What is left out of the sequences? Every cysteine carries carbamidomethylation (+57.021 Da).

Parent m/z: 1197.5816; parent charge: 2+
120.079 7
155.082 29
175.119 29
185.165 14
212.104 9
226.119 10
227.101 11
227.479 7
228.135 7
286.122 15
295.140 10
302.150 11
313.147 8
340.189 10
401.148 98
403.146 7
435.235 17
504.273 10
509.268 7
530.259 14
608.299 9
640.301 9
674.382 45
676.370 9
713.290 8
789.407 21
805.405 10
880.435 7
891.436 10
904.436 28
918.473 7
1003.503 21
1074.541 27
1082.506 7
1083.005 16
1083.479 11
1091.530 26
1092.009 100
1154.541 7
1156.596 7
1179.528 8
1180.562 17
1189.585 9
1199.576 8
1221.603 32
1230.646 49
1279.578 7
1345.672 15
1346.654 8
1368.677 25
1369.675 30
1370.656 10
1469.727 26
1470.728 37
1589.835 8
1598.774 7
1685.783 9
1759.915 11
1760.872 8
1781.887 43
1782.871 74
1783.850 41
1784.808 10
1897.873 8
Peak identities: 175.119 y1 +R, 504.273 y4 +SLE, 674.382 y6 +GL, 789.407 y7 +D, 904.436 y8 +D, 1003.503 y9 +V, 1074.541 y10 +A, 1221.603 y11 +F, 1368.677 y12 +F, 1469.727 y13 +T, 891.436 y16++ +PSQ, 1082.506 y20-H2O++, 1083.005 y20-NH3++, 185.165 a2, 286.122 int PGM, 401.148 int PGMD, 120.079 Imm-F, 1369.675 y12 iso1, 1470.728 y13 iso1
Proposed peptide: LVPGMDPSQTFFAVDDGLSLER (99%)
Modifications: none | Calculated mass: 2393.1573 Da | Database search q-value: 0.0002 | Species: Bos taurus | Measured neutral mass: 2393.149 Da

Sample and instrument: Species of origin: Bos taurus. The sample: strain: Holstein; material: rumen epithelium. The digest was prepared with trypsin. Which instrument and fragmentation? Q Exactive HF and HCD.